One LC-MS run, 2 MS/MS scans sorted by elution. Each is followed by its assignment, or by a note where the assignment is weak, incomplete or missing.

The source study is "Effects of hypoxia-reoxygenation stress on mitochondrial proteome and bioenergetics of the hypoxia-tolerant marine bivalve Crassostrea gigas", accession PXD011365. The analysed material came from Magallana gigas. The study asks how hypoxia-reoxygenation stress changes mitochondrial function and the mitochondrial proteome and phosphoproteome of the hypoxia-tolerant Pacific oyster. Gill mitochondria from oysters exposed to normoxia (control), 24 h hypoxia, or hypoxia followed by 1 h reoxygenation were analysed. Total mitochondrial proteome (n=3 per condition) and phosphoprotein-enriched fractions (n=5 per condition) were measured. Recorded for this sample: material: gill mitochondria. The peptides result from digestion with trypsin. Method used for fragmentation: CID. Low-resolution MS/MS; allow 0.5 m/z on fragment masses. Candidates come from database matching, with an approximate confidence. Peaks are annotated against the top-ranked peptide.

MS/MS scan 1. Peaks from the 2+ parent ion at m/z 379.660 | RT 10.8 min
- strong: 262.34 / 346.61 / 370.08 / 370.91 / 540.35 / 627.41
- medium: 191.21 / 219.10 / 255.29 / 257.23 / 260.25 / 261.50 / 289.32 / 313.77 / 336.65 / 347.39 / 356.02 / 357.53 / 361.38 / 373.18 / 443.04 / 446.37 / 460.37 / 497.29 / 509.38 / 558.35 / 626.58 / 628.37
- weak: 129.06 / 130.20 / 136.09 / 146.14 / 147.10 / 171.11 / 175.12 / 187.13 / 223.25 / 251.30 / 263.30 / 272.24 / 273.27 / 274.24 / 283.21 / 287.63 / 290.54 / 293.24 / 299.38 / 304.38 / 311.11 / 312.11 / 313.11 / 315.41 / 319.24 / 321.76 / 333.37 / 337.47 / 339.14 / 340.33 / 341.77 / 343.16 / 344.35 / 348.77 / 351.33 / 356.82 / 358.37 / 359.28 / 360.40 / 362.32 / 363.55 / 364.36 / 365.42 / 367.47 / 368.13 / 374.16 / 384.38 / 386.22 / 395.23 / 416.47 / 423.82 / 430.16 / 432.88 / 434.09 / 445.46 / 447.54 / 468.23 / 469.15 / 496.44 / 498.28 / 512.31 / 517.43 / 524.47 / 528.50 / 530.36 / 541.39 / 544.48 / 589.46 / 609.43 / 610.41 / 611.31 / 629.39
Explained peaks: -
Likeliest peptide: no peptide assigned

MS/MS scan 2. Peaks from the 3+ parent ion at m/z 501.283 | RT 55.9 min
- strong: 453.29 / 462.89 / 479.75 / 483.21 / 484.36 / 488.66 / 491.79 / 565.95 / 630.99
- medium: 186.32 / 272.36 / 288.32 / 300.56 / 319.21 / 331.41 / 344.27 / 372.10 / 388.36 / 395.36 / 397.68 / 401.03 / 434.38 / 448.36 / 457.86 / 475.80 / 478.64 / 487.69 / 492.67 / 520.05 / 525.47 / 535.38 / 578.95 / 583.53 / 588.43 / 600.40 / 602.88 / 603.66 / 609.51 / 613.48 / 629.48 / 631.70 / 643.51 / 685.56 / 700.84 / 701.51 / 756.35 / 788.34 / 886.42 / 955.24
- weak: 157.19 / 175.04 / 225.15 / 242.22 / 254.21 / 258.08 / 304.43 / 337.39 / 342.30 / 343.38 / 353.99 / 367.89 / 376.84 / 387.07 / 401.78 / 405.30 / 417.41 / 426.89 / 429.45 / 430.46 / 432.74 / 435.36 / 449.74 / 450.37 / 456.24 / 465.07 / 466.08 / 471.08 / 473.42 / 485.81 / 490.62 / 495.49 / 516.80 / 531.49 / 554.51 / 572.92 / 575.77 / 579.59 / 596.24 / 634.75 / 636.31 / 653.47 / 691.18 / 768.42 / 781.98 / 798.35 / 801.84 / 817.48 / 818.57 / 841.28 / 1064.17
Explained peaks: -
Likeliest peptide: none found